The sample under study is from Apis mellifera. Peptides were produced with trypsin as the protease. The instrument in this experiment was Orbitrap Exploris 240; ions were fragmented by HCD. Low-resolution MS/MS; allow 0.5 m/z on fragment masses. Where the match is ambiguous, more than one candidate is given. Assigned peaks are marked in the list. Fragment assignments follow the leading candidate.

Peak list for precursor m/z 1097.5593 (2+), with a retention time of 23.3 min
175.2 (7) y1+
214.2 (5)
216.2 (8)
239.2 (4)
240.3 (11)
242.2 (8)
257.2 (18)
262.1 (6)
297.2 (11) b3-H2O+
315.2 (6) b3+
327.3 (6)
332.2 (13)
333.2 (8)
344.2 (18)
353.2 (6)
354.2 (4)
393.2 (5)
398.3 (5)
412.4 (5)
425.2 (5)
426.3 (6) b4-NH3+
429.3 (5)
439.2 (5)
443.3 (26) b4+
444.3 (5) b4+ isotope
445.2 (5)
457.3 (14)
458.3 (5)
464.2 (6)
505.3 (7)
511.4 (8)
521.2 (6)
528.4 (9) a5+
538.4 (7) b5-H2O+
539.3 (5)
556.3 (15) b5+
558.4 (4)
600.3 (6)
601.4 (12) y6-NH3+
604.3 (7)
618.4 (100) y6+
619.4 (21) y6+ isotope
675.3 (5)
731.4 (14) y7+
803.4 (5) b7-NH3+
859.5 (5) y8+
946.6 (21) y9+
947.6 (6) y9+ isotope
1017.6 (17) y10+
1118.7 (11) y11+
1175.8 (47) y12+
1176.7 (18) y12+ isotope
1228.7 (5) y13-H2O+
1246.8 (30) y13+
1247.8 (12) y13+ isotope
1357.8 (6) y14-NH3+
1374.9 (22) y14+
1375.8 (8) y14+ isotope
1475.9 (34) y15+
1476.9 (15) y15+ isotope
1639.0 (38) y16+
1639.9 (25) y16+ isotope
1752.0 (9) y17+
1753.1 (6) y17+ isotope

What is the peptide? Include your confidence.
VSQQIYTQAGTASQIPSTASR (confidence 99%)

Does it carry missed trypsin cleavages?
No, none.

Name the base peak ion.
The ion observed at m/z 618.4 is y6+. It represents the last 6 residues (PSTASR), charge 1+.

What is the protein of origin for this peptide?
Phosphatidylinositol-3-phosphatase SAC1 (411013, A0A7M7IFM9), residues 36 to 56.

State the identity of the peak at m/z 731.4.
That's y7+ at m/z 731.4, in other words the last 7 residues (IPSTASR), charge 1+.